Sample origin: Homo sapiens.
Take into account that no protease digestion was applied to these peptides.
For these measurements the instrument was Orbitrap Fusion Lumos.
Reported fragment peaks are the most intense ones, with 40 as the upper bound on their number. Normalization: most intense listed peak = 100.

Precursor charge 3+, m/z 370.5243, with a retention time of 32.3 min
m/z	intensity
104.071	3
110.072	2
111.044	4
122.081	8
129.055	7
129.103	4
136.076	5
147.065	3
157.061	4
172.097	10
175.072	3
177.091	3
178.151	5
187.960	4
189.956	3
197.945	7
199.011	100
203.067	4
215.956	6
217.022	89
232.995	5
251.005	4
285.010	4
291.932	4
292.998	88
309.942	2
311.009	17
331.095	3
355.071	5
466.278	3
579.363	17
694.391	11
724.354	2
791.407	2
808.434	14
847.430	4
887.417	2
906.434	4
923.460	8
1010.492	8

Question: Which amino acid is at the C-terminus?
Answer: Y = tyrosine.

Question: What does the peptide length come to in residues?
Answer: Its length is 9 residues.

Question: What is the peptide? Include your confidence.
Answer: VSDNDIRKY [0.99]

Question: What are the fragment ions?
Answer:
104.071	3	?
110.072	2	?
111.044	4	?
122.081	8	?
129.055	7	?
129.103	4	?
136.076	5	immonium Y
147.065	3	?
157.061	4	?
172.097	10	?
175.072	3	?
177.091	3	?
178.151	5	?
187.960	4	?
189.956	3	?
197.945	7	?
199.011	100	?
203.067	4	?
215.956	6	?
217.022	89	?
232.995	5	?
251.005	4	?
285.010	4	?
291.932	4	?
292.998	88	?
309.942	2	?
311.009	17	?
331.095	3	?
355.071	5	?
466.278	3	y3
579.363	17	y4
694.391	11	y5
724.354	2	?
791.407	2	y6-NH3
808.434	14	y6
847.430	4	?
887.417	2	?
906.434	4	y7-NH3
923.460	8	y7
1010.492	8	y8

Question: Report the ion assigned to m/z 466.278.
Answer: The signal at m/z 466.278 is annotated y3: the last 3 residues (RKY), charge 1+.

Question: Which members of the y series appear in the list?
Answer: y3, y4, y5, y6, y7 and y8.

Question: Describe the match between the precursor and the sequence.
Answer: Expected m/z 370.5244; deviation -0.2 ppm.